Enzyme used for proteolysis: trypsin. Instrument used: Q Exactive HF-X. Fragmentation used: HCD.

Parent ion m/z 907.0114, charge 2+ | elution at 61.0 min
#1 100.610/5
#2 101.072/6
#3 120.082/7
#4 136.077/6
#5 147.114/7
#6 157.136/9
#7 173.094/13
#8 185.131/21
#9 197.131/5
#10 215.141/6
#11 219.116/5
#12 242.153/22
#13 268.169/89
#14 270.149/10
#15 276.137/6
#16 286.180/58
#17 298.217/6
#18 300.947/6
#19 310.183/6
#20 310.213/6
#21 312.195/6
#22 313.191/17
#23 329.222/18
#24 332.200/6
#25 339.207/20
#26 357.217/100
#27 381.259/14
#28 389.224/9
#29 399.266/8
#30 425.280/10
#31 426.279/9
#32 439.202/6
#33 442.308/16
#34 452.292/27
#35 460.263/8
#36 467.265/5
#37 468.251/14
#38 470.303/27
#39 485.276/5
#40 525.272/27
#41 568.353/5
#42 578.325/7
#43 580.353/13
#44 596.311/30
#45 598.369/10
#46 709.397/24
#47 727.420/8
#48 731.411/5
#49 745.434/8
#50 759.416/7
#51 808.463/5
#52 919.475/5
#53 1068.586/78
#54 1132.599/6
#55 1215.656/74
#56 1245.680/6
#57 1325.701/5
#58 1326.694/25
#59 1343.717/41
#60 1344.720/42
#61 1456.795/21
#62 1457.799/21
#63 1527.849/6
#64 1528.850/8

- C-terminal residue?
  Lysine, i.e. K.

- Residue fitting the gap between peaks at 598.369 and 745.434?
  With a residue mass of 147.068, phenylalanine (F) matches the gap of 147.065.

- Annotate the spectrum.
  101.072 (Imm-Q); 120.082 (Imm-F); 136.077 (Imm-Y); 147.114 (y1); 157.136 (int. LA-CO); 173.094 (b2); 185.131 (int. LA); 197.131 (int. PV); 215.141 (int. TL); 242.153 (int. LQ); 268.169 (b3-H2O); 276.137 (int. QF); 286.180 (b3); 298.217 (int. LAL); 310.183 (y2); 313.191 (int. ALQ); 329.222 (a4); 339.207 (b4-H2O); 357.217 (b4); 389.224 (int. LQF); 399.266 (int. TLAL); 426.279 (int. LALQ); 439.202 (int. QFY); 442.308 (a5); 452.292 (b5-H2O); 460.263 (int. ALQF); 468.251 (y4); 470.303 (b5); 525.272 (y5); 580.353 (b6-H2O); 596.311 (y6); 598.369 (b6); 709.397 (y7); 727.420 (b7-H2O); 745.434 (b7); 808.463 (y8); 1068.586 (y10); 1215.656 (y11); 1325.701 (y12-H2O); 1326.694 (y12-NH3); 1343.717 (y12); 1344.720 (y12 iso1); 1456.795 (y13); 1457.799 (y13 iso1); 1527.849 (y14); 1528.850 (y14 iso1)

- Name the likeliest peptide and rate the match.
  - ATLALQFYPVLAGSAYK [0.99]

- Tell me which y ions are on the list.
  y1, y2, y4, y5, y6, y7, y8, y10, y11, y12, y13 and y14.

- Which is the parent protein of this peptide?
  Elongation factor G (fusA, A0AB35FZQ1, Leuconostoc gelidum), residues 257 to 273 (other genes whose proteins hold it: 1).

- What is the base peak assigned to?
  The peak at m/z 357.217 is the ion b4, which here means the first 4 residues (ATLA), charge 1+.